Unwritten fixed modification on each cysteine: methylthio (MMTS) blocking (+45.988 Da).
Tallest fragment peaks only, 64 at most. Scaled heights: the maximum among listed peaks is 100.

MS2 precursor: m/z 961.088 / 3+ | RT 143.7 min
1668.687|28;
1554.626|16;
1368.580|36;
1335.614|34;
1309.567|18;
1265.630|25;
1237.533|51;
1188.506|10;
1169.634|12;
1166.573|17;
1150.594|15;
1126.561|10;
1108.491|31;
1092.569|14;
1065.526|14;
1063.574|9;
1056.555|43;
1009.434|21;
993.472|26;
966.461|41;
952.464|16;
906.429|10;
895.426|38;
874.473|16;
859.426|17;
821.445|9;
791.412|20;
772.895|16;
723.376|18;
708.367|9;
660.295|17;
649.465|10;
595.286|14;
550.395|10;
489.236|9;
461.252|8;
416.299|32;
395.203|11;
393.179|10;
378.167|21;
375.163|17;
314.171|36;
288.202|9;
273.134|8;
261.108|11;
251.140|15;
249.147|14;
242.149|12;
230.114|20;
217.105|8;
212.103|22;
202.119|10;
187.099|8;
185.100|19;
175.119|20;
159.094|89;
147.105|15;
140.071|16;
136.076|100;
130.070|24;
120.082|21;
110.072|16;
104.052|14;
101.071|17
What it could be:
* QTYLGDWYSVNWMEDSDMEDLRK (99%)
PTMs: none
Explained intensity: 47%
Neutral mass: 2880.242 Da
Assignments:
1668.687|28 [y13];
1554.626|16 [y12];
1368.580|36 [y11];
1335.614|34 [?];
1309.567|18 [b11-H2O];
1265.630|25 [?];
1237.533|51 [y10];
1188.506|10 [y19++];
1169.634|12 [?];
1166.573|17 [?];
1150.594|15 [?];
1126.561|10 [?];
1108.491|31 [y9];
1092.569|14 [?];
1065.526|14 [?];
1063.574|9 [?];
1056.555|43 [?];
1009.434|21 [y16++];
993.472|26 [y8];
966.461|41 [?];
952.464|16 [?];
906.429|10 [y7];
895.426|38 [?];
874.473|16 [?];
859.426|17 [?];
821.445|9 [?];
791.412|20 [y6];
772.895|16 [?];
723.376|18 [?];
708.367|9 [?];
660.295|17 [b6-H2O];
649.465|10 [?];
595.286|14 [?];
550.395|10 [?];
489.236|9 [b4-NH3];
461.252|8 [?];
416.299|32 [y3];
395.203|11 [?];
393.179|10 [b3];
378.167|21 [?];
375.163|17 [b3-H2O];
314.171|36 [?];
288.202|9 [?];
273.134|8 [?];
261.108|11 [?];
251.140|15 [?];
249.147|14 [?];
242.149|12 [?];
230.114|20 [b2];
217.105|8 [?];
212.103|22 [b2-H2O];
202.119|10 [a2];
187.099|8 [?];
185.100|19 [?];
175.119|20 [?];
159.094|89 [W immonium];
147.105|15 [?];
140.071|16 [?];
136.076|100 [Y immonium];
130.070|24 [?];
120.082|21 [?];
110.072|16 [?];
104.052|14 [M immonium];
101.071|17 [a1]
Further peaks fit a co-eluting peptide: FDGCNADSLELLAEGYR [z=2] - y1 175.119, y3 395.203, y5 595.286, y6 708.367, y9 1063.574, y11 1265.630

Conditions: The sample under study is from Gallus gallus. Digested with trypsin. Measured on Q Exactive.